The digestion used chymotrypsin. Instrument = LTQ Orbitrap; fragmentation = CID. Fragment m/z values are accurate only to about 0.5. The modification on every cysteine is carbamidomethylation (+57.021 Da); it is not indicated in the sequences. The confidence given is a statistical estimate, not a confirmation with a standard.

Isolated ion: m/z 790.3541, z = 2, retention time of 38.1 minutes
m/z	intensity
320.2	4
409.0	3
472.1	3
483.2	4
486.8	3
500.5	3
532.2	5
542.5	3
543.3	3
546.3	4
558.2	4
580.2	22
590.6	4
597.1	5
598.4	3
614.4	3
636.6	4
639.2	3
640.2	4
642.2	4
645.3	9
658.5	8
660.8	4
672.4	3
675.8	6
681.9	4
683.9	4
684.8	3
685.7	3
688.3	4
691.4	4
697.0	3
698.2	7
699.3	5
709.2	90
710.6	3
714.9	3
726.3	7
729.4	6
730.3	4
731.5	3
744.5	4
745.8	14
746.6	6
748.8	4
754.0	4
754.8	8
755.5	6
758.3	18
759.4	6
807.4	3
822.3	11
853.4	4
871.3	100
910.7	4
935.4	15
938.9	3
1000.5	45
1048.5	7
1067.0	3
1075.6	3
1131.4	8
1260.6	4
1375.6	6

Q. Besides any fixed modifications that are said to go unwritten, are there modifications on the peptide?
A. Affirmative: oxidation on M1.

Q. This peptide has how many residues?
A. Length: 13 residues.

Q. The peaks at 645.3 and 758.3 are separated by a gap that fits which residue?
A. The spacing of 113.0 matches leucine or isoleucine (L/I), whose residue mass is 113.1.

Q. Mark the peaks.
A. {"320.2": "y2 +DW", "580.2": "y4 +ME", "709.2": "y5 +E", "822.3": "y6 +I", "935.4": "y7 +L", "1048.5": "y8 +L", "532.2": "b5", "645.3": "b6 +L", "758.3": "b7 +L", "871.3": "b8 +I", "1000.5": "b9 +E", "1131.4": "b10 +M", "1260.6": "b11 +E", "853.4": "b8-H2O", "759.4": "b7 isotope"}

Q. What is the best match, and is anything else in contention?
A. M[+15.9949]GPTELLIEMEDW
How sure: 95%
Next best: none in contention

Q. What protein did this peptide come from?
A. Fibrinogen beta chain (FGB, P02675), residues 335 to 347.

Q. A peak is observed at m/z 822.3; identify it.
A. The peak at m/z 822.3 belongs to y6, i.e. the last 6 residues (IEMEDW), charge 1+.

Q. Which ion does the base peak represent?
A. m/z: 871.3 | Ion: b8 | Description: the first 8 residues (MGPTELLI), charge 1+